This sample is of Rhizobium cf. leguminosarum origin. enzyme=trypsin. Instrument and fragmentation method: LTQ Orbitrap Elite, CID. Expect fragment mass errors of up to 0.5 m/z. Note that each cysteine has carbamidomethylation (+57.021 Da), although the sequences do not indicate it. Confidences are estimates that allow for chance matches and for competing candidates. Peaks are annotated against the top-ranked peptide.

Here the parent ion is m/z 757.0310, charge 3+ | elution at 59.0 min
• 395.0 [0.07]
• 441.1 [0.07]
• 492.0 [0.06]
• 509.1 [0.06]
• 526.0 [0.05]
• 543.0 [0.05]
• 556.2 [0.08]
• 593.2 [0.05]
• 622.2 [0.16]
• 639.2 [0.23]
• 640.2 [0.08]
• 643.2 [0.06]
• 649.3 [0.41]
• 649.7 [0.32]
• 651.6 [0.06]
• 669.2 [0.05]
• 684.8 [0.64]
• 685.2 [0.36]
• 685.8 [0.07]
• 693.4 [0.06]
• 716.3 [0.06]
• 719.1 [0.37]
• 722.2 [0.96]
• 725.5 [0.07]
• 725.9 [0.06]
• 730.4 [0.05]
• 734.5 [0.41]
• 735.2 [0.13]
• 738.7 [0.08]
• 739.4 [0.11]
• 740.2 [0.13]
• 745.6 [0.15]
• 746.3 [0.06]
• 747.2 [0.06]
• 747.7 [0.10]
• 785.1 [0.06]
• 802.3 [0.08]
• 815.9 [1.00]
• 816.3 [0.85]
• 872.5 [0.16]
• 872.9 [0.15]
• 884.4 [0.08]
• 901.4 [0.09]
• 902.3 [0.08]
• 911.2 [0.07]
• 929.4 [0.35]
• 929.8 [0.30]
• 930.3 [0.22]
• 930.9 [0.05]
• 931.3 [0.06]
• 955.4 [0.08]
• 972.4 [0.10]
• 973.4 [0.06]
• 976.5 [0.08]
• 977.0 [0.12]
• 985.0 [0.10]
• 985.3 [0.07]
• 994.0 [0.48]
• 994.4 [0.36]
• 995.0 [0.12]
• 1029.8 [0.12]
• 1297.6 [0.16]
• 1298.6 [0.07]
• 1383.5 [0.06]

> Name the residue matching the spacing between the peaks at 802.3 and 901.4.
Spacing 99.1 -> valine (V), residue mass 99.1.

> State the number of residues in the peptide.
20 amino acid residues.

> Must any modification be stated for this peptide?
No reportable modification.

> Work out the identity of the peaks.
y3 (441.1) | y4 (556.2) | y5 (669.2) | y11 (1297.6) | y11^2 (649.3) | y12^2 (684.8) | y13^2 (734.5) | y14^2 (815.9) | y15^2 (872.5) | y16^2 (929.4) | y17^2 (994.0) | y18^2 (1029.8) | y19^3 (719.1) | b6 (639.2) | b7 (802.3) | b8 (901.4) | b9 (972.4) | y6-NH3 (739.4) | y13-H2O^2 (725.5) | y17-H2O^2 (985.0) | b5-NH3 (509.1) | b6-NH3 (622.2) | b8-NH3 (884.4) | b9-NH3 (955.4) | b6 M+1 (640.2) | b9 M+1 (973.4) | y11 M+1 (1298.6)

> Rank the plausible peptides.
* NPAENIYVAPDDTISIDHER: 0.99

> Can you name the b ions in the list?
b6, b7, b8 and b9.

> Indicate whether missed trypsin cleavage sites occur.
The peptide contains none.

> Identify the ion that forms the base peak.
The annotation at m/z 815.9 is y14^2, which stands for the last 14 residues (YVAPDDTISIDHER), charge 2+.